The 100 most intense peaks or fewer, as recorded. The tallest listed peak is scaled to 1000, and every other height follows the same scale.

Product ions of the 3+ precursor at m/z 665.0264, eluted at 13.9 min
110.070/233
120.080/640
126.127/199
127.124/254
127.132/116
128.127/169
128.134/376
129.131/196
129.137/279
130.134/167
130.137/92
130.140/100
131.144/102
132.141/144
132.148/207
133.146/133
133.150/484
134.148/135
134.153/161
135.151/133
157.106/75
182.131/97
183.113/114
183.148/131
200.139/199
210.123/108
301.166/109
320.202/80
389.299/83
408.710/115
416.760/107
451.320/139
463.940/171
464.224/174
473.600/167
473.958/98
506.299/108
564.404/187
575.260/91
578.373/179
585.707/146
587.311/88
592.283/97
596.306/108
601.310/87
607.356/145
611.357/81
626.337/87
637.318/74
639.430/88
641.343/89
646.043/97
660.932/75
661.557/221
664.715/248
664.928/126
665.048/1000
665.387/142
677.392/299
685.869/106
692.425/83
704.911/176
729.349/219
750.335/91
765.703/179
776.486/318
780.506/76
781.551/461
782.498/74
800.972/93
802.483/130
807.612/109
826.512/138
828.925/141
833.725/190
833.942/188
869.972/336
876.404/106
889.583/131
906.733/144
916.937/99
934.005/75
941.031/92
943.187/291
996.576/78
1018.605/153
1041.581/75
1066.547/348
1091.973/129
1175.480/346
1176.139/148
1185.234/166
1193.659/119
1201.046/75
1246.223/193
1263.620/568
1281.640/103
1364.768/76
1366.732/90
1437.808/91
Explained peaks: y3+ 301.166 | y4+ 464.224 | y5+ 592.283 | y6+ 729.349 | y7+ 876.404 | b4+ 677.392 | b7+ 1018.605 | y1-H2O+ 157.106 | y5-NH3+ 575.260 | a3+ 578.373 | imm. H 110.070 | imm. F 120.080 | reporter ion 126.127 | reporter ion 127.124 | reporter ion 127.132 | reporter ion 128.127 | reporter ion 128.134 | reporter ion 129.131 | reporter ion 129.137 | reporter ion 130.134 | reporter ion 130.137 | reporter ion 130.140 | reporter ion 131.144 | reporter ion 132.141 | reporter ion 132.148 | reporter ion 133.146 | reporter ion 133.150 | reporter ion 134.148 | reporter ion 134.153 | reporter ion 135.151
Ranking:
* (tmtpro)-AMVALIDVFHQYS(-h2o)GR | 40%
Observed mass: 1992.057 Da

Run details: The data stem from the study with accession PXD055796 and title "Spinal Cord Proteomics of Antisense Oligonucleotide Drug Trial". Organism of origin: Homo sapiens. Experimental condition: run type: fraction series; material: spinal cord tissue; extract: high-pH reversed-phase peptide fraction; fraction: 54. The protease used was trypsin. The measurements used Orbitrap Astral as the mass spectrometer and HCD for fragmentation.